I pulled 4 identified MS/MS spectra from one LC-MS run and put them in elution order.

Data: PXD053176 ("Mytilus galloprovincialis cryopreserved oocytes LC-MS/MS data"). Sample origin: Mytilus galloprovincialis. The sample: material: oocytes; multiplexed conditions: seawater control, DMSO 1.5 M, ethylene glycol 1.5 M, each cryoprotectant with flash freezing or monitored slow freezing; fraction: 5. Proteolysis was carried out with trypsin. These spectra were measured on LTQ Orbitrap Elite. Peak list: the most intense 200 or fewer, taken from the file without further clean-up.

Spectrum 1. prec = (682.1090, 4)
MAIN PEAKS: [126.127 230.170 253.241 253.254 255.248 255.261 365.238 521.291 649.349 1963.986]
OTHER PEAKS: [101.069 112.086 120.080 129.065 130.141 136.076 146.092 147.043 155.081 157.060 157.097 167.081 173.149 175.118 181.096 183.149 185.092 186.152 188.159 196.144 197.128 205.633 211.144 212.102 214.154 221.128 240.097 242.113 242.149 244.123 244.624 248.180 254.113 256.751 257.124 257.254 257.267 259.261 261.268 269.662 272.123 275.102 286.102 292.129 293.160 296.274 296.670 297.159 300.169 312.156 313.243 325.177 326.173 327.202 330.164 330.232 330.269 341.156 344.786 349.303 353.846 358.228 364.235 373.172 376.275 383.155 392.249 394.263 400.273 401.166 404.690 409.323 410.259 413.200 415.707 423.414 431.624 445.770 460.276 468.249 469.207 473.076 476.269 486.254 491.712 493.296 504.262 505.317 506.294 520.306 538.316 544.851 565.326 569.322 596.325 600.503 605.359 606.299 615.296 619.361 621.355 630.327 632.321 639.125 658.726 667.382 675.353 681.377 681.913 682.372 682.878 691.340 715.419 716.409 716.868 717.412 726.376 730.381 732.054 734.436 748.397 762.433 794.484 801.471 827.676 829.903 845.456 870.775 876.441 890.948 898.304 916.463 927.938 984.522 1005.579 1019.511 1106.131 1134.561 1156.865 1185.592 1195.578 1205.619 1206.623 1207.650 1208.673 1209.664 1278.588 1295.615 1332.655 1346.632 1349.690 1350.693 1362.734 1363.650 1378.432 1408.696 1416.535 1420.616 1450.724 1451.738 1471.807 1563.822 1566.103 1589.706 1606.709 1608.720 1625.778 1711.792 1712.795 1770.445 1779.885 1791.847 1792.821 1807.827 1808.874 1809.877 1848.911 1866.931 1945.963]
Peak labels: 376.275 y1 +K[TMT6plex] | 505.317 y2 +E | 619.361 y3 +N | 748.397 y4 +E | 845.456 y5 +P | 1349.690 y9 | 675.353 y9²⁺ | 1563.822 y11 +IT | 1779.885 y13 +SE | 1866.931 y14 +S | 1963.986 y15 +P | 521.291 b2 +[TMT6plex]-YQ | 649.349 b3 +Q | 762.433 b4 +L | 730.381 y4-H2O | 984.522 y6-NH3 | 1185.592 y8-NH3 | 1332.655 y9-NH3 | 716.868 y10-H2O²⁺ | 1848.911 y14-H2O | 1945.963 y15-H2O | 504.262 b2-NH3 | 632.321 b3-NH3 | 365.238 a1 | 493.296 a2 | 621.355 a3 | 734.436 a4 | 157.097 internal PS-CO | 167.081 internal PS-H2O | 183.149 internal LP-CO | 185.092 internal PS | 211.144 internal LP | 214.154 internal QL-CO | 242.149 internal QL | 254.113 internal PSS-H2O | 257.124 internal QQ | 272.123 internal PSS | 312.156 internal SEI-H2O | 330.164 internal SEI | 401.166 internal PSSE | 615.296 internal PSSEIT | 112.086 immonium R-NH3 | 120.080 immonium F | 136.076 immonium Y | 230.170 cleaved tag | 126.127 reporter | 130.141 reporter | 1350.693 y9 isotope
First choice: [TMT6plex]-YQQLPSSEITFSNRPENEK[TMT6plex]
Certainty: very high, 99%
Share of listed intensity explained: 51%

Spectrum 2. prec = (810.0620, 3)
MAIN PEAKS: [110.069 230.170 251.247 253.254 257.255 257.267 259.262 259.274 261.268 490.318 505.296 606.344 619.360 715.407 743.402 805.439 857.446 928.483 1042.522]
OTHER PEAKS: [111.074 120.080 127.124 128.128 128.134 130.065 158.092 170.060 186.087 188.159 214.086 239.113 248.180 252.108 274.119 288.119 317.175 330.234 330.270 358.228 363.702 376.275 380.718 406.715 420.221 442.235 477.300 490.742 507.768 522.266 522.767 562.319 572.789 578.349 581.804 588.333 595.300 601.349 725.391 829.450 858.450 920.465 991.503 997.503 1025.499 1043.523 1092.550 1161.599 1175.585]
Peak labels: 376.275 y1 +K[TMT6plex] | 490.318 y2 +N | 619.360 y3 +E | 805.439 y4 +W | 920.465 y5 +D | 991.503 y6 +A | 1092.550 y7 +T | 358.228 b1 +[TMT6plex]-Q | 505.296 b2 +F | 606.344 b3 +T | 743.402 b4 +H | 857.446 b5 +N | 928.483 b6 +A | 1042.522 b7 +N | 595.300 b8²⁺ +F | 601.349 y3-H2O | 1175.585 y8-CH4SO | 588.333 b3-H2O | 725.391 b4-H2O | 420.221 b5-H2O²⁺ | 1025.499 b7-NH3 | 330.234 a1 | 477.300 a2 | 578.349 a3 | 715.407 a4 | 829.450 a5 | 158.092 internal NA-CO | 186.087 internal NA | 239.113 internal TH | 252.108 internal HN | 288.119 internal TAD | 110.069 immonium H | 120.080 immonium F | 230.170 cleaved tag | 127.124 reporter | 128.128 reporter | 128.134 reporter | 111.074 immonium H isotope | 858.450 b5 isotope | 1043.523 b7 isotope
First choice: [TMT6plex]-QFTHNANFM[Oxidation]TADWENK[TMT6plex]
Certainty: very high, 99%
Share of listed intensity explained: 72%

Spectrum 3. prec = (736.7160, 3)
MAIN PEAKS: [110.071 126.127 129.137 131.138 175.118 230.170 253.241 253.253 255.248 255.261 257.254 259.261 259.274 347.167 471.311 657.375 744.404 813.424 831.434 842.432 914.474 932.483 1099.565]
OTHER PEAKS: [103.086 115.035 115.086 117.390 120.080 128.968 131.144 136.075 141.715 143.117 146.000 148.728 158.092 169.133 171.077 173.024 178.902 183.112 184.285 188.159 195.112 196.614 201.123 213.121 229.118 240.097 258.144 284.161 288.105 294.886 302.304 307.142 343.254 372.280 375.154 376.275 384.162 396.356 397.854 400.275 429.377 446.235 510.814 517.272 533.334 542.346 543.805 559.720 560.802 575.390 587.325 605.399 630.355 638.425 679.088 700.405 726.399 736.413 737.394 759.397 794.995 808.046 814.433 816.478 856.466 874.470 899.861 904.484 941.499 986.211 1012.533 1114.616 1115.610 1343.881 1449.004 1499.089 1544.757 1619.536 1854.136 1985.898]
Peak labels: 175.118 y1 +R | 347.167 y3 +GD | 446.235 y4 +V | 517.272 y5 +A | 630.355 y6 +L | 759.397 y7 +E | 400.275 b2 +[TMT6plex]-GL | 471.311 b3 +A | 542.346 b4 +A | 657.375 b5 +D | 744.404 b6 +S | 831.434 b7 +S | 932.483 b8 +T | 158.092 y1-NH3 | 842.432 y8-CH4SO | 941.499 y9-CH4SO | 1012.533 y10-CH4SO | 1099.565 y11-CH4SO | 726.399 b6-H2O | 813.424 b7-H2O | 914.474 b8-H2O | 372.280 a2 | 258.144 internal SAV | 230.170 cleaved tag | 126.127 reporter | 129.137 reporter | 131.138 reporter | 131.144 reporter | 814.433 b7-H2O isotope
First choice: [TMT6plex]-GLAADSSTISAVM[Oxidation]ELAVGDR
Certainty: very high, 99%
Share of listed intensity explained: 42%

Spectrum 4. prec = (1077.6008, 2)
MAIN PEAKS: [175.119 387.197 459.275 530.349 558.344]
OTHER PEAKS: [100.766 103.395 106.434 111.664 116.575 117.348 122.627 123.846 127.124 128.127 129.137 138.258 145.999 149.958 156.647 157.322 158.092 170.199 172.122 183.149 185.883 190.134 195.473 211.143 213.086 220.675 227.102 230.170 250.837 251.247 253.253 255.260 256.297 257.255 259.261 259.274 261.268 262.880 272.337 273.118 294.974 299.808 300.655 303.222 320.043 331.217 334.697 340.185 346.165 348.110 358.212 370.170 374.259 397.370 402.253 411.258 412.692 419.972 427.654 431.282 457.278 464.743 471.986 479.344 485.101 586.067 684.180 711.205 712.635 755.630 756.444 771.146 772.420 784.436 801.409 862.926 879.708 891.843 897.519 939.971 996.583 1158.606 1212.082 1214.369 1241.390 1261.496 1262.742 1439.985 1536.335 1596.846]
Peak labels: 175.119 y1 +R | 387.197 y3 +PD | 801.409 y7 | 1158.606 y10 +PLF | 1596.846 y14 | 331.217 b1 +[TMT6plex]-T | 402.253 b2 +A | 459.275 b3 +G | 558.344 b4 +V | 784.436 b6 +PE | 897.519 b7 +L | 996.583 b8 +V | 158.092 y1-NH3 | 273.118 y2-NH3 | 370.170 y3-NH3 | 303.222 a1 | 374.259 a2 | 431.282 a3 | 530.349 a4 | 756.444 a6 | 183.149 internal PL-CO | 211.143 internal PL | 213.086 internal DP | 227.102 internal PE | 340.185 internal PEL | 358.212 internal PLF | 457.278 internal VPLF | 230.170 cleaved tag | 127.124 reporter | 128.127 reporter | 129.137 reporter
First choice: [TMT6plex]-TAGVPELVPLFVTVDPDR
Certainty: very high, 99%
Share of listed intensity explained: 63%